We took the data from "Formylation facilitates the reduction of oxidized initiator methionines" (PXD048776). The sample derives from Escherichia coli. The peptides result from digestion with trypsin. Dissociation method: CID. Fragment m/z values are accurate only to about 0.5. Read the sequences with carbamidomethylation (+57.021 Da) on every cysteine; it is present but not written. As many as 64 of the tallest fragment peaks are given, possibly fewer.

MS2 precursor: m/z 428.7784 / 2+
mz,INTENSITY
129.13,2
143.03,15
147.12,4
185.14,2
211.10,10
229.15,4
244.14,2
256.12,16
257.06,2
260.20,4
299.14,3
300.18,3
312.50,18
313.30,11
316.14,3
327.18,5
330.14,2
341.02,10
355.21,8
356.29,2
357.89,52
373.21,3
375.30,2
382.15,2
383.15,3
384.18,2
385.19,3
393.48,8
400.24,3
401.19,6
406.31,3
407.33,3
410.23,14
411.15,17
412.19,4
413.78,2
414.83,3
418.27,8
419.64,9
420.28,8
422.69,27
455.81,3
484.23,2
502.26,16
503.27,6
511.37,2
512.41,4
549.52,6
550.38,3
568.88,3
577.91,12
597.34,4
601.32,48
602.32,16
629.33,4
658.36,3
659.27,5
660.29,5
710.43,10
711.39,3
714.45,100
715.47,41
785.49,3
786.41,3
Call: AALVELLK (confidence 99%)
Chemical formula: C40H73N9O11
Bond coverage: 7 of 7
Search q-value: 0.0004
From protein: Aconitate hydratase B (acnB, P36683)
Location: 28-35
Fragment annotation:
| m/z | ion |
|---|---|
| 129.13 | y1-H2O |
| 143.03 | b2 |
| 147.12 | y1 |
| 256.12 | b3 |
| 260.20 | y2 |
| 327.18 | a4 |
| 357.89 | y6^2+ |
| 373.21 | y3 |
| 393.48 | y7^2+ |
| 419.64 | precursor-H2O^2+ |
| 502.26 | y4 |
| 503.27 | y4 13C |
| 597.34 | b6 |
| 601.32 | y5 |
| 602.32 | y5 13C |
| 710.43 | b7 |
| 711.39 | b7 13C |
| 714.45 | y6 |
| 715.47 | y6 13C |
| 785.49 | y7 |